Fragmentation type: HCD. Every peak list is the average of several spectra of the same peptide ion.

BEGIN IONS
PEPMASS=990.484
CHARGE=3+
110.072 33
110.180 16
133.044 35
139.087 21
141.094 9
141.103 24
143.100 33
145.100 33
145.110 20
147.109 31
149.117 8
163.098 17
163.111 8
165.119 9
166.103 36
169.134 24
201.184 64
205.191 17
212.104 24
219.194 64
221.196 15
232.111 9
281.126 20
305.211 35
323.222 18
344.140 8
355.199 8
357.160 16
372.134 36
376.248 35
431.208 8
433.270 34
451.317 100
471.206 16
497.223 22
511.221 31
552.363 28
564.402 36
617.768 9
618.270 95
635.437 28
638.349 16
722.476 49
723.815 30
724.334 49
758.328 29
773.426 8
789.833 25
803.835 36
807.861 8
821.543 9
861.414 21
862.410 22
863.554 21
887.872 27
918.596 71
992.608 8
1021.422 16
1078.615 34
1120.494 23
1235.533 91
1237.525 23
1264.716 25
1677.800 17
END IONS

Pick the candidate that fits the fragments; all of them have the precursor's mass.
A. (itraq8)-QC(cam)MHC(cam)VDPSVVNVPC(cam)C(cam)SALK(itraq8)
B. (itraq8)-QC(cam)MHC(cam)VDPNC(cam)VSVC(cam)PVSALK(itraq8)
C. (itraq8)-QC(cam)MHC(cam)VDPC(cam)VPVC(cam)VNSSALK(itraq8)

B

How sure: very high
Interpreted peaks: 110.07 (imm(H)), 133.04 (imm(C(cam))), 212.10 (internal-PN), 305.21 (cleaved tag), 355.20 (internal-PVSA), 357.16 (internal-VC(cam)P), 372.13 (internal-PNC(cam)), 431.21 (b4++), 433.27 (b1), 451.32 (y1), 471.21 (internal-PNC(cam)V), 511.22 (b5++), 564.40 (y2), 618.27 (b7++), 635.44 (y3), 722.48 (y4), 723.82 (b9++), 724.33 (b3), 803.84 (b10++), 821.54 (y5), 861.41 (b4), 862.41 (b4 isotope), 887.87 (b12-H2O++), 918.60 (y6), 1021.42 (b5), 1078.62 (y7), 1120.49 (b6), 1235.53 (b7), 1264.72 (y9)